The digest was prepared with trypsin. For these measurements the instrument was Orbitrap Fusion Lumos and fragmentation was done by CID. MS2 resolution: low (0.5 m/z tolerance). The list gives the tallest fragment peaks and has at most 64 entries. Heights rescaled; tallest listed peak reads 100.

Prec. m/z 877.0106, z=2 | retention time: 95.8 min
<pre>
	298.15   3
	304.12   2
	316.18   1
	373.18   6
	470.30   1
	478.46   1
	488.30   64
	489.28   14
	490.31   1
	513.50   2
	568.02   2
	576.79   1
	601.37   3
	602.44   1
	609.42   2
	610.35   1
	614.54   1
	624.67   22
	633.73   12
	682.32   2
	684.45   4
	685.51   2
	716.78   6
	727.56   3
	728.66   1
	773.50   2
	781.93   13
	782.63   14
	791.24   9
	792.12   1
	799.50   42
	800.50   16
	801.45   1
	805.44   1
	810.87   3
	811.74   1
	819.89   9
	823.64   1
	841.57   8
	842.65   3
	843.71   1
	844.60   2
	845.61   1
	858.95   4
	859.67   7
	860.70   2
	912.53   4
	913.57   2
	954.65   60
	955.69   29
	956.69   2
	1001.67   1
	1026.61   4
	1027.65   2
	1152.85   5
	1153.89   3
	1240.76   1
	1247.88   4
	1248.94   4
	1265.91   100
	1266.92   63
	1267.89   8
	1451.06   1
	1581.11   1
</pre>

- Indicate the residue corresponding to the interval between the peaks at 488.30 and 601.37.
  With a residue mass of 113.08, leucine or isoleucine (L/I) matches the gap of 113.07.

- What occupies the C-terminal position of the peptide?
  It is proline (P).

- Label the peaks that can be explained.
  y5	488.30
y6	601.37
y8	799.50
y9	912.53
y10	1026.61
b5	727.56
b6	841.57
b7	954.65
b9	1152.85
b10	1265.91
y4-H2O	373.18
y7-H2O	684.45
b6-H2O	823.64
b10-H2O	1247.88
b10-NH3	1248.94
y5 M+1	489.28
y6 M+1	602.44
y7-H2O M+1	685.51
b5 M+1	728.66
y8 M+1	800.50
b6 M+1	842.65
y9 M+1	913.57
b7 M+1	955.69
y10 M+1	1027.65
b9 M+1	1153.89
b10 M+1	1266.92

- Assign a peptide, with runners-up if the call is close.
  [TMT6plex]-AVLTLNLPTLPSMGP [99%]

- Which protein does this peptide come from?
  Uncharacterized protein (Synpcc7942_2262, Q31KX7), residues 455 to 469 (other genes whose proteins hold it: 1).

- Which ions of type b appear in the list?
  b5, b6, b7, b9 and b10.

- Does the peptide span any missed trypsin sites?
  None present.